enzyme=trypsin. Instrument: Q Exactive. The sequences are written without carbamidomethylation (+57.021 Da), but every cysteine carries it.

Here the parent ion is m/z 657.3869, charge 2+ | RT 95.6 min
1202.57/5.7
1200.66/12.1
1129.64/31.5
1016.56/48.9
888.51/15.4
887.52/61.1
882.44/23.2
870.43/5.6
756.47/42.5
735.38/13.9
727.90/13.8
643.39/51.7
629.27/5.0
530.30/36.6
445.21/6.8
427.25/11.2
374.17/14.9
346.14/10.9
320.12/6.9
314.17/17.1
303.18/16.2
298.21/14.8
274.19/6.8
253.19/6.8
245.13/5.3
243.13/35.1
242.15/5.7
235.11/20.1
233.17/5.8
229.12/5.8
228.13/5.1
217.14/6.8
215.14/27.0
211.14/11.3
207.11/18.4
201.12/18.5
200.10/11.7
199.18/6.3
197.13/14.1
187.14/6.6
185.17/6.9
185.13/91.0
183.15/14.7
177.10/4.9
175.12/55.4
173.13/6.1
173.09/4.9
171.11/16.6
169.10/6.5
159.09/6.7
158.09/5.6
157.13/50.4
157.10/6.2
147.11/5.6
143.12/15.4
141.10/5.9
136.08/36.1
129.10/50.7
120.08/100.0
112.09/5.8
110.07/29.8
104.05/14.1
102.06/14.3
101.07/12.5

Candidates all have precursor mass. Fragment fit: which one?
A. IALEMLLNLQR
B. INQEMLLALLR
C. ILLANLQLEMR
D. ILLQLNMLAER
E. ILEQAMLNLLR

A, i.e. IALEMLLNLQR. The b and y ions that match come to 11 for A, 3 for B, 2 for C, 2 for D and 2 for E.

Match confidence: 0.99
Labelled peaks: 101.07 = immonium Q, 102.06 = immonium E, 104.05 = immonium M, 112.09 = immonium R-NH3, 157.13 = a2+, 158.09 = y1-NH3+, 175.12 = y1+, 185.13 = b2+, 215.14 = int(LE-CO), 217.14 = int(ML-CO), 228.13 = int(LN), 242.15 = int(LQ), 243.13 = int(LE), 245.13 = int(ML), 298.21 = b3+, 303.18 = y2+, 314.17 = int(ALE), 374.17 = int(LEM), 427.25 = b4+, 445.21 = int(ALEM), 530.30 = y4+, 643.39 = y5+, 756.47 = y6+, 887.52 = y7+, 1016.56 = y8+, 1129.64 = y9+